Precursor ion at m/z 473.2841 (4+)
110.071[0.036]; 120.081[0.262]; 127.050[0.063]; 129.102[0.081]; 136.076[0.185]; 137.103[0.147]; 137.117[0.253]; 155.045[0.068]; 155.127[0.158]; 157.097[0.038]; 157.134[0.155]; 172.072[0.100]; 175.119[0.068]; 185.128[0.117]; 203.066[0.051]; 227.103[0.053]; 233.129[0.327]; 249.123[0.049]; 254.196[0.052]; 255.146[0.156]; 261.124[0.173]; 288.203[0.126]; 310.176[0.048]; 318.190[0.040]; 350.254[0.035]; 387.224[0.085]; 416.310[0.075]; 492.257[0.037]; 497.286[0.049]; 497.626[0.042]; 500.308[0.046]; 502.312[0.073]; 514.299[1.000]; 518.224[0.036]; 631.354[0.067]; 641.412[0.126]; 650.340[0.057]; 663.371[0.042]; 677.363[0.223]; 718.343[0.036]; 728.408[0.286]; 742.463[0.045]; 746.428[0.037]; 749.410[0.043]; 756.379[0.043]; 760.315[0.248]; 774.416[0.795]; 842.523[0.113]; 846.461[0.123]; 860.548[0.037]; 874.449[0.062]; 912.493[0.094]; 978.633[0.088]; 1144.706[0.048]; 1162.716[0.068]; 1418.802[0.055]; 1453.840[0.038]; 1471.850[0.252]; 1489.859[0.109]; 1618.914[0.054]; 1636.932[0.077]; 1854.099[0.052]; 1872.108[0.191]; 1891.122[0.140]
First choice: IR[Label:13C(6)15N(4)]K[Label:13C(6)15N(2)]PTLDK[Label:13C(6)15N(2)]PSPETFVK[Label:13C(6)15N(2)] - confident
Chemical formula: C61[13C]24H142N12[15N]10O24
Calculated mass: 1889.1076 Da
Precursor error: -0.2 ppm
Intensity explained: 27%
From protein: Very-long-chain 3-oxoacyl-CoA reductase (HSD17B12, Q53GQ0)
Organism: Homo sapiens
Measured neutral mass: 1889.107 Da
Order not fixed by the main ion series: I1-K3, P4-D7, P9-S10
Peak annotations: y6 at 728.408, imm. F at 120.081, y1-H2O at 137.117, b13-H2O at 1471.850, y1 at 155.127, b7 at 842.523, b13 at 1489.859, y8 at 912.493, b8 at 978.633, b14 at 1636.932, b3 at 416.310, y4 at 502.312, b10 at 1162.716, y5 at 631.354, b14-H2O at 1618.914, y2 at 254.196, b10-H2O at 1144.706

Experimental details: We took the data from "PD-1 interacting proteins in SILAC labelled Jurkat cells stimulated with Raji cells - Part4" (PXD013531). The material is from Homo sapiens. Sample details: strain: Jurkat T cells with heavy-labelled Raji B cells; material: PD-1-OST affinity-purified complexes from cell lysate; extract: Strep-Tactin affinity purification. Digest: trypsin. Instrument used: Orbitrap Fusion Lumos. Note that fragments of known charge are reported as if singly charged.